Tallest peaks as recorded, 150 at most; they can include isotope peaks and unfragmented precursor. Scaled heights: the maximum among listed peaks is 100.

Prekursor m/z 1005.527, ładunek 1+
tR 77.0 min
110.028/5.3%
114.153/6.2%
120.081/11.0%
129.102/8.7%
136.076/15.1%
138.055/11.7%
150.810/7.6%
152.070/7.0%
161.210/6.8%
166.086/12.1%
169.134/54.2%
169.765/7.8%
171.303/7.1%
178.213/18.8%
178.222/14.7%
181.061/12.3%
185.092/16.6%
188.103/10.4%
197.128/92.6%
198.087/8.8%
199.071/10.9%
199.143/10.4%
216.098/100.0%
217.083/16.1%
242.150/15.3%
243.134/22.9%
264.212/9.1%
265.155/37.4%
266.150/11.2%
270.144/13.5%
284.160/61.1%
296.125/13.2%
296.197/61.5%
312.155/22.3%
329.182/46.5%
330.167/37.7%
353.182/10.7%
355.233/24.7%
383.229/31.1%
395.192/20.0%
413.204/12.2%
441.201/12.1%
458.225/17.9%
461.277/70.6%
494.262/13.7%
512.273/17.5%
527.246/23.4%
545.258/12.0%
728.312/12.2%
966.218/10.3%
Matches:
1. SQLESPVVF (prob. 99%)
Modifications: none
Chemical formula: C46H72N10O15
Monoisotopic mass: 1004.5179 Da
Backbone bonds with an ion: 6 of 8
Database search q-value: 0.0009
Observed mass: 1004.520 Da
Order not fixed by the main ion series: S1-Q2, P6-V7
Peak assignments: b2+ (216.098); y4+ (461.277); int(PVV) (296.197); int(SPV) (284.160); b3+ (329.182); int(LES) (330.167); y2+ (265.155); int(SPVV) (383.229); b5-H2O+ (527.246); int(LES-H2O) (312.155); b4+ (458.225); int(ESPV) (413.204); y1+ (166.086); b4-NH3+ (441.201); b5+ (545.258); int(SPV-H2O) (266.150); Imm-F (120.081); a2+ (188.103)

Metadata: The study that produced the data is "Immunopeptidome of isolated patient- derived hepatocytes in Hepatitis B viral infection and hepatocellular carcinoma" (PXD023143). Species: Homo sapiens. Conditions of this sample: extract: HLA-I bound peptides (immunoprecipitation). These are peptides measured without any protease digest. The mass spectrometer used was Orbitrap Fusion Lumos, with HCD as the fragmentation method.